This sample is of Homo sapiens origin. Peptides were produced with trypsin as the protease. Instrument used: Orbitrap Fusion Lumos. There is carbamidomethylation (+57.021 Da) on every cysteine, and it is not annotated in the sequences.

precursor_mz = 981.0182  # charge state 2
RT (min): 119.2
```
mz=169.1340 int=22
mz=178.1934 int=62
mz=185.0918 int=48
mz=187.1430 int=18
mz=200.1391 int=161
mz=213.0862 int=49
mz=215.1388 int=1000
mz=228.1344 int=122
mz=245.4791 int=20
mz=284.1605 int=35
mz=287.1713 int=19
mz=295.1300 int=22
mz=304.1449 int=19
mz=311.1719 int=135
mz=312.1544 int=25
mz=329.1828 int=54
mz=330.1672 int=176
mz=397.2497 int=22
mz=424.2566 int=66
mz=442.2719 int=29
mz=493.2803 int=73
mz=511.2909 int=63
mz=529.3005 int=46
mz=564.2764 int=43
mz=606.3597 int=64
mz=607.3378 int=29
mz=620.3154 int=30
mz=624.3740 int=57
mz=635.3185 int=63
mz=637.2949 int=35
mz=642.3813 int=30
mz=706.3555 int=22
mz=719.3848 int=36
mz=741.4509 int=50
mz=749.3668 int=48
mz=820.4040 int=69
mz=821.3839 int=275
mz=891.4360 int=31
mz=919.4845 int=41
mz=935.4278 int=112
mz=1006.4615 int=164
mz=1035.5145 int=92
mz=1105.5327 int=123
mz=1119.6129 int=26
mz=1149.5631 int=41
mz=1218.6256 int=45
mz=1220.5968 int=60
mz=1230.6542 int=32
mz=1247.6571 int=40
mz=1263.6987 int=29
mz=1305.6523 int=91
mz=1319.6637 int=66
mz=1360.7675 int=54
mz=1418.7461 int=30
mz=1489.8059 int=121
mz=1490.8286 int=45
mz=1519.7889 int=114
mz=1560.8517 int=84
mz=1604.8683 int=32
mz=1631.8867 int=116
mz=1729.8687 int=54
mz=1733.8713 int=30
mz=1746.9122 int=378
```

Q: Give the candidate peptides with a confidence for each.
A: NITLSLVANPSHLEAADPV
How sure: firm, 99%

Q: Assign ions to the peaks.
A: 185.0918 [internal PS], 200.1391 [a2], 213.0862 [internal DP], 215.1388 [y2], 228.1344 [b2], 311.1719 [b3-H2O], 312.1544 [b3-NH3], 329.1828 [b3], 330.1672 [y3], 424.2566 [b4-H2O], 442.2719 [b4], 511.2909 [b5-H2O], 529.3005 [b5], 564.2764 [internal PSHLE], 624.3740 [b6-H2O], 635.3185 [internal PSHLEA], 642.3813 [b6], 741.4509 [b7], 1035.5145 [y10], 1149.5631 [y11], 1220.5968 [y12], 1230.6542 [b12-NH3], 1247.6571 [b12], 1319.6637 [y13], 1360.7675 [b13], 1489.8059 [b14], 1519.7889 [y15], 1560.8517 [b15], 1631.8867 [b16], 1729.8687 [b17-NH3], 1746.9122 [b17]

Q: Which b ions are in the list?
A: b2, b3, b4, b5, b6, b7, b12, b13, b14, b15, b16 and b17.

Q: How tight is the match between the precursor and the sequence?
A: Using the theoretical m/z of 981.0206, one obtains an error of -2.4 ppm.